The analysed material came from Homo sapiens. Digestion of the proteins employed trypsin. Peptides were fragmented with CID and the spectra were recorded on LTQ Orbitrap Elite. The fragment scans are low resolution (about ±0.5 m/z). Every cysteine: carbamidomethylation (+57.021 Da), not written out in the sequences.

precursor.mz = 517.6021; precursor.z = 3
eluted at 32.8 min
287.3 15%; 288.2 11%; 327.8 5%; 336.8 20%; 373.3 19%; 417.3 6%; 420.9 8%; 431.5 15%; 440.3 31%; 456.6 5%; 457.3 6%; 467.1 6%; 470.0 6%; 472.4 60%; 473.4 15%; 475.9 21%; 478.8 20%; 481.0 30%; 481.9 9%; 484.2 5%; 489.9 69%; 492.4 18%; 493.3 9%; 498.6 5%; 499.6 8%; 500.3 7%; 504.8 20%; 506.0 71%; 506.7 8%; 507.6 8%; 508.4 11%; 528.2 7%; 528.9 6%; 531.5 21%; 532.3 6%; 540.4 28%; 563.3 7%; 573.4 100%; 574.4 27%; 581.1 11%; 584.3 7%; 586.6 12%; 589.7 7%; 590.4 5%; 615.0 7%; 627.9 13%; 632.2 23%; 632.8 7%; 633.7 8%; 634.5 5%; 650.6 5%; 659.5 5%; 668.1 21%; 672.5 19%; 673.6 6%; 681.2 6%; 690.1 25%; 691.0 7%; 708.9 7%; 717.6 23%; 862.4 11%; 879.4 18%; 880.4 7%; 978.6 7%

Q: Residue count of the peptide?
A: 14 residues.

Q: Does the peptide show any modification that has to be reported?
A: No modifications to list.

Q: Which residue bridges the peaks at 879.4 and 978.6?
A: The gap is 99.2, which matches valine (V), residue mass 99.1.

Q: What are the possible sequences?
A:
#1 QNHPESGEVTVRVV (very high, 99%)

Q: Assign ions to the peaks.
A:
y3: 373.3
y4: 472.4
y5: 573.4
y5²⁺: 287.3
y6: 672.5
y6²⁺: 336.8
y11²⁺: 586.6
b8: 879.4
b8²⁺: 440.3
b9: 978.6
b9²⁺: 489.9
b10²⁺: 540.4
b12²⁺: 668.1
b13²⁺: 717.6
y8-H2O²⁺: 420.9
b8-NH3: 862.4
b10-H2O²⁺: 531.5
y5 M+1: 574.4
y6 M+1: 673.6
b8 M+1: 880.4

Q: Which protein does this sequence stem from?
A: Histone acetyltransferase p300 (EP300, Q09472), residues 1313 to 1326.

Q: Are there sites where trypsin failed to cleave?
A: 1, located after R12.

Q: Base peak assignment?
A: m/z 573.4 is labelled y5, which refers to the last 5 residues (TVRVV), charge 1+.